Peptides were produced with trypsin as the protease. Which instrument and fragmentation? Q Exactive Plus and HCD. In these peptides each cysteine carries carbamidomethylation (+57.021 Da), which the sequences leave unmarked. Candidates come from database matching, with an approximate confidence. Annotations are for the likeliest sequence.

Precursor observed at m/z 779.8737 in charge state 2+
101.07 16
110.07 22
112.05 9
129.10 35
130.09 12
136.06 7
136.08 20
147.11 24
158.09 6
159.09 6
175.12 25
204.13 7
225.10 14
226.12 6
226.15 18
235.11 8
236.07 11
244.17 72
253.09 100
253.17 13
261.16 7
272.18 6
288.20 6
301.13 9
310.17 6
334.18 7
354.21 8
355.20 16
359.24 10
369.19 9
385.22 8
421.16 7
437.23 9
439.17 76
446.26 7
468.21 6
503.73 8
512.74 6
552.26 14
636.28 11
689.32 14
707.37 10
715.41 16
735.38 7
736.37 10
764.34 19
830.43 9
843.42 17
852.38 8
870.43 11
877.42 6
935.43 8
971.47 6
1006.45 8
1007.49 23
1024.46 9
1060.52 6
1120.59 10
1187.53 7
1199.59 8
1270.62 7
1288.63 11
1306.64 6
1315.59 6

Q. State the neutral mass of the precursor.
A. The neutral mass is 1557.733 Da, from (m/z − 1.00728) × 2.

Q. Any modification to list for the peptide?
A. Nope.

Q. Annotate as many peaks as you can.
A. 147.11 y1, 244.17 y2, 707.37 y6, 870.43 y7, 1007.49 y8, 1120.59 y9, 1306.64 y10, 253.09 b2, 439.17 b3, 552.26 b4, 689.32 b5, 852.38 b6, 1024.46 b8, 512.74 b8++, 1187.53 b9, 1315.59 b10, 129.10 y1-H2O, 130.09 y1-NH3, 226.15 y2-H2O, 354.21 y3-H2O, 355.20 y3-NH3, 421.16 b3-H2O, 468.21 b7-H2O++, 1006.45 b8-H2O, 503.73 b8-H2O++, 225.10 a2, 226.12 int. QP, 235.11 int. AY, 301.13 int. HY, 437.23 int. HWI, 101.07 Q immonium, 110.07 H immonium, 136.08 Y immonium, 159.09 W immonium

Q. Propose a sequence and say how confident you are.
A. DHWIHYTAYQPK
Assignment confidence: confident, 98%

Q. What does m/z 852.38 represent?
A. Ion: b6. m/z: 852.38. Corresponds to the first 6 residues (DHWIHY), charge 1+.

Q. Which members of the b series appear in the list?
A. b2, b3, b4, b5, b6, b8, b9 and b10.

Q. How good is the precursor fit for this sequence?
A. Expected m/z 779.8755; deviation -2.3 ppm.